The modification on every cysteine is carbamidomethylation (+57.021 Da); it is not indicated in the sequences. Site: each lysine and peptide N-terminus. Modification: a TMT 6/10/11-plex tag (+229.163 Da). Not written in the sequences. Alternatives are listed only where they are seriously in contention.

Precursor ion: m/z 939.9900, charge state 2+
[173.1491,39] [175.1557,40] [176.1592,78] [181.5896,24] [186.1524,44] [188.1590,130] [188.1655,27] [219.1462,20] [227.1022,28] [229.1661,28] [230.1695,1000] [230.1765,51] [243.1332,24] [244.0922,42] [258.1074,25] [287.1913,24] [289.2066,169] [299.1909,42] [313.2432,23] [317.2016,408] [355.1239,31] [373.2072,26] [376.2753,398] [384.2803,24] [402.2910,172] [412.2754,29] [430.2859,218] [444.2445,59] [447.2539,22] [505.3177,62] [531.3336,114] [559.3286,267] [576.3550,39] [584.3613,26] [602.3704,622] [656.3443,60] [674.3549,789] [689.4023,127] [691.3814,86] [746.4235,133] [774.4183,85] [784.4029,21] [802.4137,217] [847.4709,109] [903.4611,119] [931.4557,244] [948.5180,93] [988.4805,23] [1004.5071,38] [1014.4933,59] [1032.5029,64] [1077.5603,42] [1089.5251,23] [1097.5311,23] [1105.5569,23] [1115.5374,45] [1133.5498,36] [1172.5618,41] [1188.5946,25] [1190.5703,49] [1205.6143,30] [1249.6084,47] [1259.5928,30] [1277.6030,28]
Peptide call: SLEDQETTGSPEK
Conf.: 0.99
Other contenders: none
Modifications: only the fixed ones | Theoretical neutral mass: 1877.9624 Da | Matched intensity: 87% | Observed mass: 1877.965 Da | Stretches of unproven order: none
Labelled peaks: 230.17 is intact tag; 674.35 is b4; 602.37 is y3; 317.20 is b1; 376.28 is y1; 559.33 is b3; 931.46 is b6; 430.29 is b2; 802.41 is b5; 402.29 is a2; 289.21 is a1; 746.42 is y5; 689.40 is y4; 903.46 is a6; 531.33 is a3; 847.47 is y6; 948.52 is y7; 774.42 is a5; 1032.50 is b7; 505.32 is y2; 656.34 is b4-H2O; 1014.49 is b7-H2O; 1190.57 is b9; 1249.61 is a10; 1115.54 is b8-H2O; 1077.56 is y8; 244.09 is DQ internal; 1172.56 is b9-H2O; 1004.51 is a7; 1133.55 is b8; 1205.61 is y9; 1259.59 is b10-H2O; 412.28 is b2-H2O; 227.10 is PE internal; 1277.60 is b10; 584.36 is y3-H2O; 1188.59 is y9-NH3; 258.11 is QE internal; 243.13 is LE internal; 1105.56 is a8; 784.40 is b5-H2O

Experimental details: Source species: Sus scrofa domesticus. Enzyme: trypsin. Fragmentation was carried out by HCD, with Orbitrap Fusion Lumos as the instrument.